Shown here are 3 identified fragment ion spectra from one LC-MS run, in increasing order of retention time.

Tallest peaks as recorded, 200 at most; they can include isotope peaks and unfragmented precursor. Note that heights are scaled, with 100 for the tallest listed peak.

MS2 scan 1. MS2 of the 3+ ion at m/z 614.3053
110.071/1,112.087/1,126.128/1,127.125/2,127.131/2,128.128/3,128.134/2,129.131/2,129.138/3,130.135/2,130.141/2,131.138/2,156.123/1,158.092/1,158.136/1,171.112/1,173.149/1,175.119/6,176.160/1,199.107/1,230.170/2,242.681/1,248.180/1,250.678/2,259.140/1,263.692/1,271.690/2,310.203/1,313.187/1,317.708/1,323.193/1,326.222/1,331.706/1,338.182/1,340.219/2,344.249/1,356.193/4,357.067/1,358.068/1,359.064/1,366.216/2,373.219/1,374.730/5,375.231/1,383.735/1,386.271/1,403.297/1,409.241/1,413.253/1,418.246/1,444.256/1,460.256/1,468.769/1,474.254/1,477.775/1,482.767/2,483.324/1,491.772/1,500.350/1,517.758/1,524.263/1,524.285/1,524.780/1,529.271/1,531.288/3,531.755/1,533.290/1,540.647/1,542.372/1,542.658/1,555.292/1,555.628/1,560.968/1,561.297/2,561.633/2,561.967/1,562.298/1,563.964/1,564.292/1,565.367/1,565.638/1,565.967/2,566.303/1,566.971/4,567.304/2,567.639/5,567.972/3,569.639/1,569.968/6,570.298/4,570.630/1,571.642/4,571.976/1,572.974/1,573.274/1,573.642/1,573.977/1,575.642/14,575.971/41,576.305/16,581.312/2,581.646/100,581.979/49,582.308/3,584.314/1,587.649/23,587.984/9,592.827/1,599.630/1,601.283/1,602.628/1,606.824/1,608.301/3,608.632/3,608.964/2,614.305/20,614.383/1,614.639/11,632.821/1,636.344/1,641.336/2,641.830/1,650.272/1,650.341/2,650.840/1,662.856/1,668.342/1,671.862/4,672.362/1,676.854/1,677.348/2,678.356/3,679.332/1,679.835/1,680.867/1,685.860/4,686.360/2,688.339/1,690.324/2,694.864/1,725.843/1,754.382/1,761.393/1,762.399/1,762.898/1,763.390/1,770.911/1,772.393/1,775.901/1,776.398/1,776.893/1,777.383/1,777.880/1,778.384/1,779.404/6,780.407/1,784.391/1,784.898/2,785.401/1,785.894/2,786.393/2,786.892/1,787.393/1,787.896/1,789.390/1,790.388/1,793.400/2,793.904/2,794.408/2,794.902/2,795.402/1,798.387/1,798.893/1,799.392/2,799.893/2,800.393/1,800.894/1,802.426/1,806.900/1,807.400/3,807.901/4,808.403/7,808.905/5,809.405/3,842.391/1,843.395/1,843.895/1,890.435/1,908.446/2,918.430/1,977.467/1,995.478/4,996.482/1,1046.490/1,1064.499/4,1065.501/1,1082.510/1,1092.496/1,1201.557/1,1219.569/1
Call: [TMT6plex]-RRHS[Phospho]SETFSAPTR
Probability correct: 0.98
Fragment annotation: 175.12: y1 +R, 373.22: y3 +PT, 444.26: y4 +A, 531.29: y5 +S, 678.36: y6 +F, 779.40: y7 +T, 908.45: y8 +E, 995.48: y9 +S, 650.27: y11^2 +HS[Phospho], 386.27: b1 +[TMT6plex]-R, 542.37: b2 +R, 271.69: b2^2, 340.22: b3^2 +H, 531.76: b6^2 +S[Phospho]SE, 158.09: y1-17, 259.14: y2-17, 356.19: y3-17, 761.39: y7-18, 890.44: y8-18, 977.47: y9-18, 1064.50: y10-98, 1201.56: y11-98, 601.28: y11-98^2, 679.33: y12-98^2, 331.71: b3-17^2, 374.73: b4-98^2, 418.25: b5-98^2, 482.77: b6-98^2, 533.29: b7-98^2, 573.27: b7-18^2, 606.82: b8-98^2, 650.34: b9-98^2, 690.32: b9-18^2, 685.86: b10-98^2, 725.84: b10-18^2, 581.65: precursor-98^3, 608.30: precursor-18^3, 614.31: precursor^3, 171.11: int. PT-28, 199.11: int. PT, 110.07: imm(H), 112.09: imm(R-17), 230.17: cleaved tag, 126.13: reporter, 127.13: reporter, 127.13: reporter, 128.13: reporter, 128.13: reporter, 129.13: reporter, 129.14: reporter, 130.14: reporter, 130.14: reporter, 131.14: reporter, 375.23: b4-98^2 isotope, 581.98: precursor-98^3 isotope, 582.31: precursor-98^3 2nd isotope, 608.63: precursor-18^3 isotope, 608.96: precursor-18^3 2nd isotope, 614.64: precursor^3 isotope, 650.84: b9-98^2 isotope, 679.84: y12-98^2 isotope, 686.36: b10-98^2 isotope, 762.40: y7-18 isotope, 780.41: y7 isotope, 996.48: y9 isotope, 1065.50: y10-98 isotope

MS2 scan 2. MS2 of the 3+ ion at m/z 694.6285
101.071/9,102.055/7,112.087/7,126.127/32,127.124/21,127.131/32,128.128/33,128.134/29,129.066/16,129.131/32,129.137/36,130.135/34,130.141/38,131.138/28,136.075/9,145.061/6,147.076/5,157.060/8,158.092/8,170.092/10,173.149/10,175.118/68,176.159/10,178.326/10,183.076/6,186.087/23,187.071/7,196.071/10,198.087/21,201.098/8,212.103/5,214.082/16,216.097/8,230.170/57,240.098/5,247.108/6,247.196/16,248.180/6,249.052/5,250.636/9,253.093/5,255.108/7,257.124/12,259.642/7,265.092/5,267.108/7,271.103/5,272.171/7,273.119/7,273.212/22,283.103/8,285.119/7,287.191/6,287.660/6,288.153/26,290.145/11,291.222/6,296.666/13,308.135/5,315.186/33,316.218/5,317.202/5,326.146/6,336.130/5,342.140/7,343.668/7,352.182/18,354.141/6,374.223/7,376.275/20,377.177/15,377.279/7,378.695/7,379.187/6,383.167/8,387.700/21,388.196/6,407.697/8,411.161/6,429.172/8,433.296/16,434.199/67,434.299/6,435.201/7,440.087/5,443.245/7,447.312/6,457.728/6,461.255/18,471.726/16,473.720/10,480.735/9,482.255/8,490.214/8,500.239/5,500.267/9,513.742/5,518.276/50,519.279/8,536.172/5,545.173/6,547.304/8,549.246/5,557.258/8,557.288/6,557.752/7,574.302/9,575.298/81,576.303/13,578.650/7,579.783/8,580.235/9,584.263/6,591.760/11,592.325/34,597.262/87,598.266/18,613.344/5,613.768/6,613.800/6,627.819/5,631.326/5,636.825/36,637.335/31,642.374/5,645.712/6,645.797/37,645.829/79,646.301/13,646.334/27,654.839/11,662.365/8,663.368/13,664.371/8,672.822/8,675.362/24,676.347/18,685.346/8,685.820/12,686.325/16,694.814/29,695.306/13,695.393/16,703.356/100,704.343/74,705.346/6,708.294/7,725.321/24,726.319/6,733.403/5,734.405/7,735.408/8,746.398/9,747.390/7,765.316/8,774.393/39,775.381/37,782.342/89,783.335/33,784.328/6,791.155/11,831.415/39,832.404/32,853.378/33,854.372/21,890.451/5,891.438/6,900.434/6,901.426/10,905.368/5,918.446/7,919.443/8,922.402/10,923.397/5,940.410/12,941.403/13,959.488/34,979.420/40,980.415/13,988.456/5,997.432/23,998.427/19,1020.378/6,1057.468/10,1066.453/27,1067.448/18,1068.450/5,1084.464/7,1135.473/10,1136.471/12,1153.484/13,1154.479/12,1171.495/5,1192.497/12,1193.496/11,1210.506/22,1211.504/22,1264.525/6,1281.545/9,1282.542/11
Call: [TMT6plex]-GSSGGQAGSS[Phospho]GSAGQYGSDR
Probability correct: 0.85
Also possible: [TMT6plex]-GSSGGQAGSSGS[Phospho]AGQYGSDR [0.15]
Localization is not certain.
Fragment annotation (best match): 175.12: y1 +R, 290.15: y2 +D, 377.18: y3 +S, 434.20: y4 +G, 597.26: y5 +Y, 725.32: y6 +Q, 782.34: y7 +G, 853.38: y8 +A, 940.41: y9 +S, 997.43: y10 +G, 287.19: b1 +[TMT6plex]-G, 374.22: b2 +S, 461.26: b3 +S, 518.28: b4 +G, 575.30: b5 +G, 703.36: b6 +Q, 774.39: b7 +A, 831.42: b8 +G, 918.45: b9 +S, 158.09: y1-17, 273.12: y2-17, 580.24: y5-17, 708.29: y6-17, 765.32: y7-17, 922.40: y9-18, 979.42: y10-18, 490.21: y10-18^2, 1066.45: y11-98, 1153.48: y12-98, 1210.51: y13-98, 1281.55: y14-98, 443.25: b3-18, 500.27: b4-18, 557.29: b5-18, 685.35: b6-18, 686.33: b6-17, 900.43: b9-18, 901.43: b9-17, 547.30: a5, 675.36: a6, 746.40: a7, 890.45: a9, 129.07: int. AG, 145.06: int. SG, 186.09: int. GQ, 198.09: int. AGS-18, 216.10: int. AGS, 257.12: int. GQA, 101.07: imm(Q), 112.09: imm(R-17), 136.08: imm(Y), 230.17: cleaved tag, 126.13: reporter, 127.12: reporter, 127.13: reporter, 128.13: reporter, 128.13: reporter, 129.13: reporter, 129.14: reporter, 130.14: reporter, 130.14: reporter, 131.14: reporter, 435.20: y4 isotope, 519.28: b4 isotope, 576.30: b5 isotope, 598.27: y5 isotope, 726.32: y6 isotope, 919.44: b9 isotope, 980.42: y10-18 isotope, 998.43: y10 isotope, 1067.45: y11-98 isotope, 1068.45: y11-98 2nd isotope, 1154.48: y12-98 isotope, 1211.50: y13-98 isotope, 1282.54: y14-98 isotope

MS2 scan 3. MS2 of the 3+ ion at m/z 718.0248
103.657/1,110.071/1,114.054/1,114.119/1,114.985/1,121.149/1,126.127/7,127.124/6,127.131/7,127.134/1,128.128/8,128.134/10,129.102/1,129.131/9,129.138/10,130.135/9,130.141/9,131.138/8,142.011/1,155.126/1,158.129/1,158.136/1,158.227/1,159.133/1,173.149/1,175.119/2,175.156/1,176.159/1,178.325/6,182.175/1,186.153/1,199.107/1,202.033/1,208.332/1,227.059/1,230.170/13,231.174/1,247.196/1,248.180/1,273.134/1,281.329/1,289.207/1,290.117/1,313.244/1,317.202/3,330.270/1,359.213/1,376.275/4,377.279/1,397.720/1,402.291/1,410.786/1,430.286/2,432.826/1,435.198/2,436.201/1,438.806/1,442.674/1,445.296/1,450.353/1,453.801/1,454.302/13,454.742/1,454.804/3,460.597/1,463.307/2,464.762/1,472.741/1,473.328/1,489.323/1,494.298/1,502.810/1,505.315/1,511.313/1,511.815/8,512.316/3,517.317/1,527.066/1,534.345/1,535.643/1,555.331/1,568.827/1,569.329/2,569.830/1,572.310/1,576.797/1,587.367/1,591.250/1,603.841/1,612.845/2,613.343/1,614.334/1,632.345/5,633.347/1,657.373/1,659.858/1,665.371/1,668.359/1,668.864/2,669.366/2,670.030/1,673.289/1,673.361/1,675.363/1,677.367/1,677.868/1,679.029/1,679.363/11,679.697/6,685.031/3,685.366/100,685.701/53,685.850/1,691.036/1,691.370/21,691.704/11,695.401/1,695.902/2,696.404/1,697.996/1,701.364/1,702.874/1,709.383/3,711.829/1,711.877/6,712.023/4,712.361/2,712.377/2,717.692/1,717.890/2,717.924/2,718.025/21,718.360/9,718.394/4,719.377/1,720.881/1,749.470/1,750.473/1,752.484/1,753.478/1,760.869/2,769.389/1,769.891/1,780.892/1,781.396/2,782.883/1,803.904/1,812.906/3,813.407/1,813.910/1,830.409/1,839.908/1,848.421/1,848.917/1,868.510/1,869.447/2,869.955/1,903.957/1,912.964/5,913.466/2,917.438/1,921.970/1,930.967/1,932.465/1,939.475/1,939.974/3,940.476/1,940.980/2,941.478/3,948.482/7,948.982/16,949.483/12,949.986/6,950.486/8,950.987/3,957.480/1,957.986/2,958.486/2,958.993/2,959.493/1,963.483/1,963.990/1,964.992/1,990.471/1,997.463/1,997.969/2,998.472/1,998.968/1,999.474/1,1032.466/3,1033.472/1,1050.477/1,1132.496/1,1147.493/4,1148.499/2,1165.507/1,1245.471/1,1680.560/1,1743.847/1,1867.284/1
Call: [TMT6plex]-SLSDS[Phospho]ESDDSK[TMT6plex]SK[TMT6plex]
Probability correct: 0.95
Fragment annotation: 376.28: y1 +K[TMT6plex], 463.31: y2 +S, 410.79: y3^2 +K[TMT6plex], 454.30: y4^2 +S, 511.82: y5^2 +D, 569.33: y6^2 +D, 612.85: y7^2 +S, 677.37: y8^2 +E, 760.87: y9^2 +S[Phospho], 317.20: b1 +[TMT6plex]-S, 430.29: b2 +L, 517.32: b3 +S, 632.35: b4 +D, 1245.47: b9, 445.30: y2-18, 502.81: y5-18^2, 603.84: y7-18^2, 668.36: y8-18^2, 711.88: y9-98^2, 769.39: y10-98^2, 812.91: y11-98^2, 869.45: y12-98^2, 614.33: b4-18, 701.36: b5-98, 830.41: b6-98, 917.44: b7-98, 1032.47: b8-98, 1147.49: b9-98, 839.91: b12-98^2, 289.21: a1, 402.29: a2, 489.32: a3, 685.37: precursor-98^3, 712.02: precursor-18^3, 718.03: precursor^3, 230.17: cleaved tag, 126.13: reporter, 127.12: reporter, 127.13: reporter, 127.13: reporter, 128.13: reporter, 128.13: reporter, 129.13: reporter, 129.14: reporter, 130.14: reporter, 130.14: reporter, 131.14: reporter, 231.17: cleaved tag isotope, 377.28: y1 isotope, 454.80: y4^2 isotope, 512.32: y5^2 isotope, 569.83: y6^2 isotope, 613.34: y7^2 isotope, 633.35: b4 isotope, 677.87: y8^2 isotope, 685.70: precursor-98^3 isotope, 712.36: precursor-18^3 isotope, 712.38: y9-98^2 isotope, 718.36: precursor^3 isotope, 769.89: y10-98^2 isotope, 813.41: y11-98^2 isotope, 813.91: y11-98^2 2nd isotope, 869.96: y12-98^2 isotope, 1033.47: b8-98 isotope, 1148.50: b9-98 isotope

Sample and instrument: The sample was taken from Mus musculus. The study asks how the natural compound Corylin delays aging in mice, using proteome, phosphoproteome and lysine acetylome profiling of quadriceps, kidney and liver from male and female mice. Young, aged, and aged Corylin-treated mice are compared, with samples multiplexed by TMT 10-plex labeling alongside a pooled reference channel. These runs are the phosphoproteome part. Sample conditions: strain: C57BL/6J; material: quadriceps muscle; extract: TiO2 phosphopeptide enrichment (acetyl-lysine flow-through); sex: female; mixed groups: young, aged, aged + Corylin, pooled reference. Digestion enzyme: trypsin. Source instrument: Orbitrap Fusion Lumos.